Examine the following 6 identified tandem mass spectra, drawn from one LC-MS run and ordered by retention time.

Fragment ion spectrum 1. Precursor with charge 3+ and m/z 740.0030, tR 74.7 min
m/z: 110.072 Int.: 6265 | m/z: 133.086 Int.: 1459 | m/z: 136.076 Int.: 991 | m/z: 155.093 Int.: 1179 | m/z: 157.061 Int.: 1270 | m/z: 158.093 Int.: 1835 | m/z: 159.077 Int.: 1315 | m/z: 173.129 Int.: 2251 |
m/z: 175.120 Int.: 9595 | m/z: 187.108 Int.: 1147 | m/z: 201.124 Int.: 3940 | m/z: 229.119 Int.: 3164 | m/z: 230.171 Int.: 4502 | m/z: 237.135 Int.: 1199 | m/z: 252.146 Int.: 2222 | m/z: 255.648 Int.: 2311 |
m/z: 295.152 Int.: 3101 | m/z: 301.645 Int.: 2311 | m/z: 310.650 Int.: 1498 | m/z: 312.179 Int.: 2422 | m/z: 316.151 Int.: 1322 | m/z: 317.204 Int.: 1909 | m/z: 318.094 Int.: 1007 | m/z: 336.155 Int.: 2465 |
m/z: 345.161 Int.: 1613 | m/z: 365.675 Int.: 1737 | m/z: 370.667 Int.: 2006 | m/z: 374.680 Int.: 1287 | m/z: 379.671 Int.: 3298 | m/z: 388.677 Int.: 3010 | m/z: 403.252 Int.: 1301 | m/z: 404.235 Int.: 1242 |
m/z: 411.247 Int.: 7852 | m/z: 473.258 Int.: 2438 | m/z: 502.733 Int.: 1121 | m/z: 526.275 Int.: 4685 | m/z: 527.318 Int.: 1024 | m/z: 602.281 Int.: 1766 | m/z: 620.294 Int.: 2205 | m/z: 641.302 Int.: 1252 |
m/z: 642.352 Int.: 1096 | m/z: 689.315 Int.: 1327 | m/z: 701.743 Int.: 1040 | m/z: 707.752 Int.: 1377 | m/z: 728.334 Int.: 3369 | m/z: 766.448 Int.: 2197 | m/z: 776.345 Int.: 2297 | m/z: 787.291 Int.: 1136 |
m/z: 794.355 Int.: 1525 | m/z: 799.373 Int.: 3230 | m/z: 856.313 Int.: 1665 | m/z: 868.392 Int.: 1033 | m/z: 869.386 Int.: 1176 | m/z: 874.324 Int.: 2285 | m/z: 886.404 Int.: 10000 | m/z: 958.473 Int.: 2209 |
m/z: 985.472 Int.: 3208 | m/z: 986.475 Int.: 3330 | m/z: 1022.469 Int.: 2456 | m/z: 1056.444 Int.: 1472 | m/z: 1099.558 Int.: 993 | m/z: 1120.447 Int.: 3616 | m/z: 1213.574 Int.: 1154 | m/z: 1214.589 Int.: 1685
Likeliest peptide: [TMT6plex]-SSS[Phospho]M[Oxidation]SSIDLVSASDDVHR (highly likely, 95%)
Theoretical neutral mass: 2216.9823 Da; Explained intensity: 67%; Source protein: Ceramide transfer protein (Cert1, Q9EQG9); Protein positions: 375-392; Neutral mass: 2216.987 Da
Labelled peaks:
immonium H: 110.072
y(1)-NH3: 158.093
int(SA): 159.077
int(SI-CO): 173.129
y(1): 175.120
int(VS): 187.108
int(SI): 201.124
int(ID): 229.119
whole tag: 230.171
int(VH): 237.135
y(2)-NH3: 295.152
y(2): 312.179
int(SID): 316.151
b(1): 317.204
int(SDD): 318.094
b(2): 404.235
y(3): 411.247
b(3)-H3PO4: 473.258
y(4): 526.275
b(4)-H3PO4: 620.294
y(5): 641.302
y(6): 728.334
b(5)-H2O: 787.291
b(6)-H3PO4: 794.355
y(7): 799.373
y(8)-H2O: 868.392
b(6)-H2O: 874.324
y(8): 886.404
y(9): 985.472
y(9) isotope: 986.475
b(8)-H3PO4: 1022.469
b(8)-CH4SO: 1056.444
b(8): 1120.447
y(11): 1213.574

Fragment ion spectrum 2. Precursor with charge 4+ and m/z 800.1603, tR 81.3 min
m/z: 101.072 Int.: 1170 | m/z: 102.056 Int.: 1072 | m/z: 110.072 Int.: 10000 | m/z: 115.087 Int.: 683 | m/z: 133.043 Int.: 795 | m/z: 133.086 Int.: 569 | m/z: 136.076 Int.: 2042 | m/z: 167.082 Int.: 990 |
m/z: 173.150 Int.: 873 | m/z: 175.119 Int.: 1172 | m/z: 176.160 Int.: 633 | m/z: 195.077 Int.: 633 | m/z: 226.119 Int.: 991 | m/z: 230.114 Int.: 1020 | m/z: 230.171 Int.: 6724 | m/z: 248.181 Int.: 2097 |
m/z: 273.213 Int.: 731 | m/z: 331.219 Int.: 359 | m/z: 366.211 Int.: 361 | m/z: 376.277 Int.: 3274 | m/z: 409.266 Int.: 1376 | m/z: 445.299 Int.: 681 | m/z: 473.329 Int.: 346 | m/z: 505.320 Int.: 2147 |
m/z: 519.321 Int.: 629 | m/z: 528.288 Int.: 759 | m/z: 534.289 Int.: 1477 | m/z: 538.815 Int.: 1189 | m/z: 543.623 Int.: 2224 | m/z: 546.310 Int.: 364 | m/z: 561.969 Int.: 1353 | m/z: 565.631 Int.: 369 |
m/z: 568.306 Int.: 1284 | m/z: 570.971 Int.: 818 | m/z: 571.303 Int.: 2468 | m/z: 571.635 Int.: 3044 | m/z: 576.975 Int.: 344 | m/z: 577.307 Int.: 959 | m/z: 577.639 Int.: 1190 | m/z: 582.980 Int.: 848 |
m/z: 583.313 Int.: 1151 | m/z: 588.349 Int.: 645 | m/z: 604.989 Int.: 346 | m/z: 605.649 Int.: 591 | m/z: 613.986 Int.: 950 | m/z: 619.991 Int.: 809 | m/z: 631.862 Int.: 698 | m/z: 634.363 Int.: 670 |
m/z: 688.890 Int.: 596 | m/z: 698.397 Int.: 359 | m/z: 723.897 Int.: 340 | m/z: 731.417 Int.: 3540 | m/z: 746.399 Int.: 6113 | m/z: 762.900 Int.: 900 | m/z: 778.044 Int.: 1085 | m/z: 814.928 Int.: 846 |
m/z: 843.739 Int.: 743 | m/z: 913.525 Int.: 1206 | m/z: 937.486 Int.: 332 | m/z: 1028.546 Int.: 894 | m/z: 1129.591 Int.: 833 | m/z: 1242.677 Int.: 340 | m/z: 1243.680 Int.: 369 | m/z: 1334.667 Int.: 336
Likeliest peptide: [TMT6plex]-TK[TMT6plex]EVC[Carbamidomethyl]VSGGDHTQLTDLS[Phospho]PEEK[TMT6plex] (almost certain, 99%)
Theoretical neutral mass: 3196.5932 Da; Explained intensity: 61%; Source protein: A-kinase anchor protein 12 (Akap12, Q9WTQ5); Protein positions: 450-471; Neutral mass: 3196.612 Da
Labelled peaks:
immonium Q: 101.072
immonium E: 102.056
immonium H: 110.072
immonium C(cam): 133.043
int(TQ): 230.114
whole tag: 230.171
b(1): 331.219
y(4)++: 366.211
y(1): 376.277
b(3)++: 409.266
y(2): 505.320
b(5)++: 538.815
b(11)+++: 543.623
b(12)+++: 577.307
b(12)+++ isotope: 577.639
b(6)++: 588.349
b(13)+++: 619.991
b(7)++: 631.862
y(3): 634.363
b(9)++: 688.890
y(4): 731.417
b(10)++: 746.399
b(11)++: 814.928
y(6)-H3PO4: 913.525
y(7)-H3PO4: 1028.546
y(8)-H3PO4: 1129.591
y(9)-H3PO4: 1242.677
y(9)-H3PO4 isotope: 1243.680

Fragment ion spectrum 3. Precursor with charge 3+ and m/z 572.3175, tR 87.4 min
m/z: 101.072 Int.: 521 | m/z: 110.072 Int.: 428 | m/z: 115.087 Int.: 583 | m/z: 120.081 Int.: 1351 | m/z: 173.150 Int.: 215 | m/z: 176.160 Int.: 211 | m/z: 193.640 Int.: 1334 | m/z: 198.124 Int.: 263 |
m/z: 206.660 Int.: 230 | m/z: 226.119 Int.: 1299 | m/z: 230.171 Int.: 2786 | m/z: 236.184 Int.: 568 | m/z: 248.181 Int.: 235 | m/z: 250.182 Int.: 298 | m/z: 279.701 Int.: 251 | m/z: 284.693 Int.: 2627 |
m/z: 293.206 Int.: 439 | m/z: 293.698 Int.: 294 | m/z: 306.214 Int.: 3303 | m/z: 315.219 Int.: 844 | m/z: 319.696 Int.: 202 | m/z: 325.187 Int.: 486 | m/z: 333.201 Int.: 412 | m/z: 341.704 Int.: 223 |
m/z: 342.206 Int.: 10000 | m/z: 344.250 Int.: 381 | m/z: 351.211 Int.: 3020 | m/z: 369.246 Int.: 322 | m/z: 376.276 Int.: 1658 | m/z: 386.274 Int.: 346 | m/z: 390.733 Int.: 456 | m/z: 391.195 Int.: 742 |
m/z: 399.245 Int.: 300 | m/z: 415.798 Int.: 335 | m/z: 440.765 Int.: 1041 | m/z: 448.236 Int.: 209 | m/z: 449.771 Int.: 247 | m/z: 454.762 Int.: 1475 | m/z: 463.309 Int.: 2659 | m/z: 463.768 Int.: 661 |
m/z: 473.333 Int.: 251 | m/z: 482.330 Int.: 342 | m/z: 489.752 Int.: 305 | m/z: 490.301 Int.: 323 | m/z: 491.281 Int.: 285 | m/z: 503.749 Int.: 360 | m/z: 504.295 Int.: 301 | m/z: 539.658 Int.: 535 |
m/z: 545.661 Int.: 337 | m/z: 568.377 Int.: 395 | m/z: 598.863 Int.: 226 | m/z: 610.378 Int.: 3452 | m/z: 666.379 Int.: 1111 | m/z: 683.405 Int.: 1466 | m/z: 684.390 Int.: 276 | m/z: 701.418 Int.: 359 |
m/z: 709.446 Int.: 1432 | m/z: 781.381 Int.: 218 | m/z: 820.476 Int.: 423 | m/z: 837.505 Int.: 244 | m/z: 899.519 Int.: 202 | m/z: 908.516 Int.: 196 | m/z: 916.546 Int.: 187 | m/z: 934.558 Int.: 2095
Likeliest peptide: [TMT6plex]-RIS[Phospho]DPQVFSK[TMT6plex] (almost certain, 99%)
Theoretical neutral mass: 1713.9221 Da; Explained intensity: 68%; Source protein: Filamin A-interacting protein 1-like (Filip1l, Q6P6L0); Protein positions: 787-796; Neutral mass: 1713.931 Da
Labelled peaks:
immonium Q: 101.072
immonium F: 120.081
b(1)++: 193.640
int(PQ-CO): 198.124
int(PQ): 226.119
whole tag: 230.171
b(2)++: 250.182
b(3)-H3PO4++: 284.693
int(PQV): 325.187
b(4)-H3PO4++: 342.206
y(1): 376.276
b(1): 386.274
b(5)-H3PO4++: 390.733
b(4)++: 391.195
b(6)-H3PO4++: 454.762
y(2): 463.309
b(2)-NH3: 482.330
b(6)++: 503.749
b(7)-H3PO4++: 504.295
precursor-H3PO4+++: 539.658
b(3)-H3PO4: 568.377
y(3): 610.378
b(4)-H3PO4: 683.405
y(4): 709.446
b(4): 781.381
y(5)-NH3: 820.476
y(5): 837.505
b(6)-H3PO4: 908.516
y(6)-H2O: 916.546
y(6): 934.558

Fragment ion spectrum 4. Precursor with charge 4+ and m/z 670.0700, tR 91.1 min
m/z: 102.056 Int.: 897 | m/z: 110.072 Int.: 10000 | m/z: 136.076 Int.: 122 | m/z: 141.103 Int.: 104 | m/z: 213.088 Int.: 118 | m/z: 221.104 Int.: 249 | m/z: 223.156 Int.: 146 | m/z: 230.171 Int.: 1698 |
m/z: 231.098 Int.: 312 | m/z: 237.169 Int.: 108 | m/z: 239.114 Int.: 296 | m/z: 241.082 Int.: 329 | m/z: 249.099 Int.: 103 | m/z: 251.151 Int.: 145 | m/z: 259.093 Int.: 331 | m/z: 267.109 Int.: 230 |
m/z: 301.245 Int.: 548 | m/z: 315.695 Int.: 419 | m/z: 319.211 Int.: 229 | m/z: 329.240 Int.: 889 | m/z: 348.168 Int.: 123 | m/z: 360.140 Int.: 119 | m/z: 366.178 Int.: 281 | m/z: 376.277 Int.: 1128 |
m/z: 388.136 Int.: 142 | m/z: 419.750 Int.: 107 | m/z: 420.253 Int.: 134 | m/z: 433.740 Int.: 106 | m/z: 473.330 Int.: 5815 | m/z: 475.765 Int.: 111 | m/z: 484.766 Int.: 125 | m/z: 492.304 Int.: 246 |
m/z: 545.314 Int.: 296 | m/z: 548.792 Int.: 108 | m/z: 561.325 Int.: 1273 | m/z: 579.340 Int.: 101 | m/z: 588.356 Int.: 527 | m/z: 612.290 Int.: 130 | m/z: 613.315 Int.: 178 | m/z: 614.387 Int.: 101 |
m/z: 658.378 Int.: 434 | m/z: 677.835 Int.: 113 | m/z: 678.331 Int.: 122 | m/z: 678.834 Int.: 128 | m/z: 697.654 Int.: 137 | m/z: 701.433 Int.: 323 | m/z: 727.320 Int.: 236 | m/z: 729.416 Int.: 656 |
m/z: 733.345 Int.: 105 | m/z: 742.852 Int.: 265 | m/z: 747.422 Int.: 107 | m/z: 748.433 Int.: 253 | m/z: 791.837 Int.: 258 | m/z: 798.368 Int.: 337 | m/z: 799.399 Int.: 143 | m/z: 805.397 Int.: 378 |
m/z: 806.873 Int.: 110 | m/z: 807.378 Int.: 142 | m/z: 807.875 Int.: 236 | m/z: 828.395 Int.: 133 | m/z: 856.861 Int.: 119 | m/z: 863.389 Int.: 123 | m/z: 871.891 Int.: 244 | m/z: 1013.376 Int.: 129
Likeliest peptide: [TMT6plex]-VYS[Phospho]PAHTEEEEEEHLDPK[TMT6plex] (highly likely, 90%); [TMT6plex]-VYSPAHT[Phospho]EEEEEEHLDPK[TMT6plex] (less likely, 5%)
Localization is not certain.
Theoretical neutral mass: 2676.2362 Da; Explained intensity: 87%; Source protein: AT-rich interactive domain-containing protein 1A (Arid1a, A2BH40); Protein positions: 1754-1771; Neutral mass: 2676.251 Da
Labelled peaks, assuming the first:
immonium E: 102.056
immonium H: 110.072
immonium Y: 136.076
int(DP): 213.088
int(HT-H2O): 221.104
int(HL-CO): 223.156
whole tag: 230.171
int(TE): 231.098
y(2)++: 237.169
int(HT): 239.114
int(EE-H2O): 241.082
int(EH-H2O): 249.099
int(HL): 251.151
int(EE): 259.093
int(EH): 267.109
a(1): 301.245
b(1): 329.240
int(TEE): 360.140
int(HLD): 366.178
y(1): 376.277
int(EEE): 388.136
y(5)++: 419.750
b(6)-H3PO4++: 433.740
y(2): 473.330
y(6)-NH3++: 475.765
b(2): 492.304
y(7)++: 548.792
b(3)-H3PO4: 561.325
y(3): 588.356
y(8)++: 613.315
b(4)-H3PO4: 658.378
y(9)++: 677.835
y(9)++ isotope: 678.331
y(9)++ 2nd isotope: 678.834
y(4): 701.433
b(5)-H3PO4: 729.416
y(10)-H2O++: 733.345
y(11)-NH3++: 798.368
y(11)++: 806.873
y(11)++ isotope: 807.378
y(11)++ 2nd isotope: 807.875

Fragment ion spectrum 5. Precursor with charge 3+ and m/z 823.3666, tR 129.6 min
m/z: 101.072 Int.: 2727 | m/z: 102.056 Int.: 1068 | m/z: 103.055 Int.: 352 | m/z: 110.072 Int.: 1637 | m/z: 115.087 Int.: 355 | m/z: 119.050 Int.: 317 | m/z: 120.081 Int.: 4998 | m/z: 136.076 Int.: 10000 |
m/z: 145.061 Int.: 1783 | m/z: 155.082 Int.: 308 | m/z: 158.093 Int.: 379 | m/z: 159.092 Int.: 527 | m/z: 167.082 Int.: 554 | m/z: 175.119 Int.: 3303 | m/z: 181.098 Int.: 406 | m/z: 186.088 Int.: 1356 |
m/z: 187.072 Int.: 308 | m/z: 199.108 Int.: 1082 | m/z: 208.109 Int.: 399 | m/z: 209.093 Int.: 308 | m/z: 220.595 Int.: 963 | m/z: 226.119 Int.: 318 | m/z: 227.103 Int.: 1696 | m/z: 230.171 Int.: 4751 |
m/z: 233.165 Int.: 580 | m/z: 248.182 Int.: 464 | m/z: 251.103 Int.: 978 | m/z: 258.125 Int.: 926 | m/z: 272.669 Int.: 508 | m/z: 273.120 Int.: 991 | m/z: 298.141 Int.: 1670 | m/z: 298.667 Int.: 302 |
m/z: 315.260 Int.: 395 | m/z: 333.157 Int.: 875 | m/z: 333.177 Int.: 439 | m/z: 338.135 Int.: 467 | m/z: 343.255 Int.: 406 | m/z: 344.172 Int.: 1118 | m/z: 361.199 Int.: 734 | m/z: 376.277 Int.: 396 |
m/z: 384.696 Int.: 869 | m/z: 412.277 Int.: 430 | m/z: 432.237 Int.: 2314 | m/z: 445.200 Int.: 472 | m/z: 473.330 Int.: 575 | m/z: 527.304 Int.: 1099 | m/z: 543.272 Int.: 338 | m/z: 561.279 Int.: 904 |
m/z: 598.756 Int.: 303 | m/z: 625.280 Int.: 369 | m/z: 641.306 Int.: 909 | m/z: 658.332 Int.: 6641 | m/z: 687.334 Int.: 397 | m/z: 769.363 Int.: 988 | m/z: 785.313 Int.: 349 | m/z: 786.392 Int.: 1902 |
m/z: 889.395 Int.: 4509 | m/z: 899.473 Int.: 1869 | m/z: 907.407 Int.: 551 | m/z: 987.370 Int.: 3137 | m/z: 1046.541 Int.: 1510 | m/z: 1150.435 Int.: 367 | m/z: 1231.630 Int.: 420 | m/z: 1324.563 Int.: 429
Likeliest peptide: [TMT6plex]-LS[Phospho]DC[Carbamidomethyl]SDYSGQFLQPEAWR (almost certain, 99%)
Theoretical neutral mass: 2467.0718 Da; Explained intensity: 88%; Source protein: Voltage-dependent calcium channel gamma-7 subunit (Cacng7, P62956); Protein positions: 221-238; Neutral mass: 2467.078 Da
Labelled peaks:
immonium Q: 101.072
immonium E: 102.056
immonium F: 120.081
immonium Y: 136.076
int(SG): 145.061
y(1)-NH3: 158.093
immonium W: 159.092
y(1): 175.119
int(GQ): 186.088
int(PE-CO): 199.108
y(3)-NH3++: 208.109
int(PE-H2O): 209.093
int(QP): 226.119
int(PE): 227.103
whole tag: 230.171
int(YS): 251.103
int(AW): 258.125
int(SGQ): 273.120
int(PEA): 298.141
a(1): 315.260
int(GQF): 333.157
b(1): 343.255
y(2)-NH3: 344.172
y(2): 361.199
y(6)-H2O++: 384.696
b(2)-H3PO4: 412.277
y(3): 432.237
b(3)-H3PO4: 527.304
y(4)-H2O: 543.272
y(4): 561.279
b(3): 625.280
y(5)-NH3: 641.306
y(5): 658.332
b(4)-H3PO4: 687.334
y(6)-NH3: 769.363
b(4): 785.313
y(6): 786.392
b(6)-H3PO4: 889.395
y(7): 899.473
b(6): 987.370
y(8): 1046.541
b(7): 1150.435
y(10): 1231.630
b(10)-H3PO4: 1324.563

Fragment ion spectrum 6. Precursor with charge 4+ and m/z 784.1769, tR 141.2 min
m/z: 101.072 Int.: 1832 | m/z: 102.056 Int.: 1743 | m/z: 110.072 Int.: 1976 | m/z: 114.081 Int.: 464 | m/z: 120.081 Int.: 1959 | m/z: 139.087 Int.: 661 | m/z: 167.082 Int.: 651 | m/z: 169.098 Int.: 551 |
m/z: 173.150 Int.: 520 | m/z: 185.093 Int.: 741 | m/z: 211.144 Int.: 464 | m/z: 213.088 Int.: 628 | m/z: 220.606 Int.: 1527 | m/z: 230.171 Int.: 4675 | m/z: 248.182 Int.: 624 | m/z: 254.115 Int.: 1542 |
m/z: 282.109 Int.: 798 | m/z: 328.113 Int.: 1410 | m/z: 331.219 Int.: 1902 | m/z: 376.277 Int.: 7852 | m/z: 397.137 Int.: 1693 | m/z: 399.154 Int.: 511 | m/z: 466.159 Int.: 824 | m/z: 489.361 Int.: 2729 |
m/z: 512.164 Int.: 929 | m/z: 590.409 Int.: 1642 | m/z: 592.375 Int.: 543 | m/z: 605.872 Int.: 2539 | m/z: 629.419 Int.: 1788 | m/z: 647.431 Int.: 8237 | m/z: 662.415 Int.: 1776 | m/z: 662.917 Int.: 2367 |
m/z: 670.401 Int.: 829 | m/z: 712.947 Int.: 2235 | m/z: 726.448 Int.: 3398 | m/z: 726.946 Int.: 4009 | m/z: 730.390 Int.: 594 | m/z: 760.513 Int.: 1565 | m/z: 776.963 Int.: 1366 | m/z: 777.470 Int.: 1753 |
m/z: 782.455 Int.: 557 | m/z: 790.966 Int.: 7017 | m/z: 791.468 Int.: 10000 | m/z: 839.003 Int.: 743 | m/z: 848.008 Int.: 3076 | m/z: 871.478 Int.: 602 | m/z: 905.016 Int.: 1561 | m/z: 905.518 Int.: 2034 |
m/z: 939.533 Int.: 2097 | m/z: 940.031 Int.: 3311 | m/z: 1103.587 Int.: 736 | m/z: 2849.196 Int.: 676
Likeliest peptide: [TMT6plex]-SLTIRPALELQELDS[Phospho]PDDAIGTIK[TMT6plex] (highly likely, 90%)
Theoretical neutral mass: 3132.6725 Da; Explained intensity: 72%; Source protein: Mitogen-activated protein kinase kinase kinase kinase 2 (Map4k2, Q61161); Protein positions: 380-403; Neutral mass: 3132.678 Da
Labelled peaks:
immonium Q: 101.072
immonium E: 102.056
int(PA): 169.098
int(PD-CO): 185.093
int(PD): 213.088
whole tag: 230.171
int(PDD): 328.113
y(1): 376.277
int(PDDA): 399.154
y(2): 489.361
y(3): 590.409
b(9)++: 605.872
y(4)-H2O: 629.419
y(4): 647.431
b(10)++: 662.415
b(10)++ isotope: 662.917
b(11)++: 726.448
b(11)++ isotope: 726.946
y(5): 760.513
b(12)-NH3++: 782.455
b(12)++: 790.966
b(12)++ isotope: 791.468
b(14)++: 905.016
b(14)++ isotope: 905.518
b(15)-H3PO4++: 939.533
b(15)-H3PO4++ isotope: 940.031

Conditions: Organism(s): Mus musculus. Urea lysis, trypsin digestion, TMT 6/10-plex labelling, pTyr IP plus IMAC, pSer/pThr motif IP, high-pH fractionation, Fe-NTA; nanoLC-MS/MS on Q Exactive Plus/HF-X Orbitrap, HCD. Enzyme: trypsin. Fragmentation was carried out by HCD.